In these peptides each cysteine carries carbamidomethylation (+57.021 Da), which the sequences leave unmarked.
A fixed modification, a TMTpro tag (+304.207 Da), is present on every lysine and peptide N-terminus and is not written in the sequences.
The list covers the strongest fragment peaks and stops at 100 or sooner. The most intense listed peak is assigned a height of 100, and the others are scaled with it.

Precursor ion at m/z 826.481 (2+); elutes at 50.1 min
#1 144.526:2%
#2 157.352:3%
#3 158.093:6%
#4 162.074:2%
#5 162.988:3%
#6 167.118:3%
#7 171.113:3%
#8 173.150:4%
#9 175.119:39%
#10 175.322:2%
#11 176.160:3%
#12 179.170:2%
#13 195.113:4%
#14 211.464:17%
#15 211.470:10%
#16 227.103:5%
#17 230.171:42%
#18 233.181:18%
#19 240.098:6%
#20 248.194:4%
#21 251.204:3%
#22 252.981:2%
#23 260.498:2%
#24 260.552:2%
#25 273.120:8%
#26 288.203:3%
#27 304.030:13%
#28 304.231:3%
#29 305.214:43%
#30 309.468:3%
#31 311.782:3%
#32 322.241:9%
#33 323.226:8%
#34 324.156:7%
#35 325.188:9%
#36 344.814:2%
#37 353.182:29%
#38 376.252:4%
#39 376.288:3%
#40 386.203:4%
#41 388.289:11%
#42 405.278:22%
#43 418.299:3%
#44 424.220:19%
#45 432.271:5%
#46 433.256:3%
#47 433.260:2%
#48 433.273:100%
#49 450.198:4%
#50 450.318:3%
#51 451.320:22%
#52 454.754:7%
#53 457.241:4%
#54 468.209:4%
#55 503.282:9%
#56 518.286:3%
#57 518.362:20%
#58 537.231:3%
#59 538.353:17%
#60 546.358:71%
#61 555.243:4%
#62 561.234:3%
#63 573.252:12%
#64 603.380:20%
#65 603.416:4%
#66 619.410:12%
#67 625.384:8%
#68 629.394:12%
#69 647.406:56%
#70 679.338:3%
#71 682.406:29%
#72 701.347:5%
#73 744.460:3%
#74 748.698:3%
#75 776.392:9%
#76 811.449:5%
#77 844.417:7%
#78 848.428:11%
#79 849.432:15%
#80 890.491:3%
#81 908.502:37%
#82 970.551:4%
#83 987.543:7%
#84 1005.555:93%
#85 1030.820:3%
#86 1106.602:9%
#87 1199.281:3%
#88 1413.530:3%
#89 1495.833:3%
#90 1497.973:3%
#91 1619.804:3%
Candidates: {"QLTPPEGSSK": "99%"}
Modifications: only the fixed ones
Calculated monoisotopic mass: 1650.9438 Da
Share of listed intensity explained: 58%
Bond coverage: 9 of 9
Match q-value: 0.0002
Precursor neutral mass: 1650.947 Da
Residues the ladder does not order: none
Labelled peaks:
  167.118 PP-CO internal
  195.113 PP internal
  227.103 PE internal
  305.214 intact tag
  324.156 PPE internal
  405.278 a1
  433.273 b1
  451.320 y1
  454.754 y6^2
  468.209 PPEGS internal
  503.282 y7^2
  518.362 a2
  538.353 y2
  546.358 b2
  555.243 PPEGSS internal
  619.410 a3
  625.384 y3
  629.394 b3-H2O
  647.406 b3
  682.406 y4
  744.460 b4
  811.449 y5
  890.491 y6-H2O
  908.502 y6
  970.551 b6
  987.543 y7-H2O
  1005.555 y7
  1106.602 y8

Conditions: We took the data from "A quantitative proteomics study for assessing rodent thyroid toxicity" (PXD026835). organism=Rattus norvegicus. Recorded for this sample: strain: Wistar (RjHan:WI), male; material: liver; fraction: 1. Cleavage enzyme: trypsin. Instrument used: Q Exactive HF. Fragmentation used: HCD.